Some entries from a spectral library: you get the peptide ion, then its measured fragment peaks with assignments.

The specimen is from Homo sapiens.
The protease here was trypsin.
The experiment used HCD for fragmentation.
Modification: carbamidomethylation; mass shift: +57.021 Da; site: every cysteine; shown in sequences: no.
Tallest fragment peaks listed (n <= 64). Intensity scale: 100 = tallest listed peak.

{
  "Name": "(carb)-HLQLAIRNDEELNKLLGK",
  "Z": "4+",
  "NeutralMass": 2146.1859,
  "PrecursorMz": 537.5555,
  "peakList": [[102.06, 3, "imm E"], [110.07, 7, "imm H"], [129.10, 12, "y1-H2O"], [130.09, 4, "y1-NH3"], [131.12, 2], [147.11, 5, "y1"], [153.08, 11, "a1"], [181.07, 13, "b1"], [186.12, 3, "y2-H2O"], [204.13, 8, "y2"], [226.12, 4], [242.15, 4], [251.15, 3], [294.16, 4, "b2"], [317.22, 6, "y3"], [336.72, 4, "y6(2+)"], [393.27, 6, "y7(2+)"], [405.19, 4, "b3-NH3"], [422.21, 2, "b3"], [430.30, 8, "y4"], [448.78, 2, "y8-H2O(2+)"], [457.79, 3, "y8(2+)"], [469.31, 2, "int(LNKL)"], [518.27, 2, "b4-NH3"], [522.30, 3], [522.55, 9], [522.80, 7], [526.80, 91], [527.05, 100], [528.80, 2], [529.04, 11], [529.29, 11], [532.80, 2], [533.05, 3, "precursor-H2O(4+)"], [533.30, 70, "precursor-NH3(4+)"], [533.55, 86, "precursor-NH3(4+)+i"], [544.79, 2], [552.80, 2, "b9(2+)"], [558.40, 6, "y5"], [576.00, 4, "y15(3+)"], [576.33, 7, "y15(3+)+i"], [595.82, 3], [605.32, 2], [606.33, 2, "b5"], [608.81, 5, "b10-NH3(2+)"], [612.68, 4], [613.01, 7], [617.32, 5, "b10(2+)"], [618.69, 5, "y16(3+)"], [634.36, 2], [643.35, 2], [650.71, 2], [656.38, 15, "y17(3+)"], [659.37, 2], [660.34, 13], [668.03, 2], [672.44, 11, "y6"], [673.33, 10, "b11-NH3(2+)"], [674.04, 2], [681.84, 9, "b11(2+)"], [716.88, 3], [785.52, 3, "y7"], [806.95, 5, "y14(2+)"], [863.50, 9, "y15(2+)"]]
}
Estimated confidence: high, 99%

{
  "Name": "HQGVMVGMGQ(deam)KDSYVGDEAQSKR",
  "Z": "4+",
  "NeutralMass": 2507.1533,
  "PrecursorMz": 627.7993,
  "peakList": [[102.06, 2, "imm E"], [104.05, 3, "imm M"], [110.07, 12, "imm H"], [129.10, 6], [136.08, 8, "imm Y"], [155.09, 2], [175.12, 3, "y1"], [235.11, 2], [249.10, 2, "b2-NH3"], [266.13, 8, "b2"], [272.17, 2], [295.18, 5, "y5(2+)"], [350.69, 3, "y6-H2O(2+)"], [359.70, 5, "y6(2+)"], [390.25, 4, "y3"], [417.21, 3, "y7(2+)"], [422.22, 4, "b4"], [444.24, 29], [444.58, 100], [445.72, 6, "y8(2+)"], [495.26, 2, "y9(2+)"], [516.26, 5], [518.31, 6, "y4"], [553.26, 5, "b5"], [556.93, 3, "y15(3+)"], [589.34, 6, "y5"], [619.04, 4], [619.29, 4], [620.30, 2, "y11(2+)"], [623.29, 4, "precursor-H2O(4+)"], [623.55, 8, "precursor-NH3(4+)"], [623.79, 5, "precursor-NH3(4+)+i"], [652.33, 4, "b6"], [656.50, 7], [656.75, 7], [677.82, 3, "y12(2+)"], [678.81, 6, "b13(2+)"], [697.82, 2], [698.07, 2], [709.35, 5, "b7"], [718.39, 3, "y6"], [718.95, 2], [741.86, 2, "y13(2+)"], [746.34, 3], [748.36, 9, "y21(3+)"], [750.30, 2], [751.34, 2, "b14-H2O(2+)"], [760.34, 10, "b14(2+)"], [785.04, 3], [785.37, 4], [791.04, 5, "y22(3+)"], [809.88, 3, "b15(2+)"], [811.36, 2], [833.42, 3, "y7"], [834.90, 6, "y15(2+)"], [840.39, 3, "b8"], [890.44, 11, "y8"], [895.90, 5, "b17(2+)"], [896.40, 7, "b17(2+)+i"], [900.42, 2, "y16(2+)"], [928.93, 6, "y17(2+)"], [960.42, 2, "b18(2+)"], [978.46, 2, "y18(2+)"], [1026.45, 3, "b10"]]
}
Estimated confidence: high, 99%